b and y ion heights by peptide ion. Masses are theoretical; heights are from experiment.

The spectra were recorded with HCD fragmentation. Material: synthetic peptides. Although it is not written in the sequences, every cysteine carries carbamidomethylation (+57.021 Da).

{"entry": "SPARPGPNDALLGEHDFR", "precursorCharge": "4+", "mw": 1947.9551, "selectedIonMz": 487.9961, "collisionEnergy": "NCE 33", "mz": [175.12,185.09,206.62,287.64,322.19,352.16,380.67,412.23,437.21,446.72,482.24,493.76,513.25,529.27,538.78,565.29,566.30,574.27,586.79,588.96,621.32,643.81,692.34,703.32,720.85,760.34,769.37,777.40,873.42,963.46,986.51,1057.54], "intensity": [17,15,6,31,77,4,32,6,56,12,9,15,6,11,3,6,22,29,4,35,8,4,3,15,4,100,5,4,49,5,12,5], "assignment": ["y1+","b2+","b4++","y4++","y2+","y5++","y6++","b4+","y3+","b9++","b10++","y8++","y14+++","y9++","b11++","y15+++","b6+","y4+","y10++","y16+++","y17+++","y11++","y12++","y5+","y13++","y6+","y14++","b8+","y7+","b10+","y8+","y9+"]}

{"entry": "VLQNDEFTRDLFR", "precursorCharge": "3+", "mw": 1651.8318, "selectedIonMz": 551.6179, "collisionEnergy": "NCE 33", "mz": [175.12,213.16,322.19,341.22,353.70,404.23,435.27,477.76,542.28,550.30,599.80,656.82,706.40,720.85,739.87,777.39], "intensity": [10,11,2,1,1,3,11,9,22,3,12,53,1,100,1,38], "assignment": ["y1+","b2+","y2+","b3+","y5++","y6++","y3+","y7++","y8++","y4+","y9++","y10++","y5+","y11++","b12++","y12++"]}

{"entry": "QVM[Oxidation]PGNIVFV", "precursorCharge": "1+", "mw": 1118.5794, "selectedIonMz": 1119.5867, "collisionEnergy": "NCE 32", "mz": [228.13,265.15,375.17,529.24,643.29,745.42,756.37,855.44,892.46,1002.51], "intensity": [32,5,80,45,16,100,32,20,8,5], "assignment": ["b2+","y2+","b3+","b5+","b6+","y7+","b7+","b8+","y8+","b9+"]}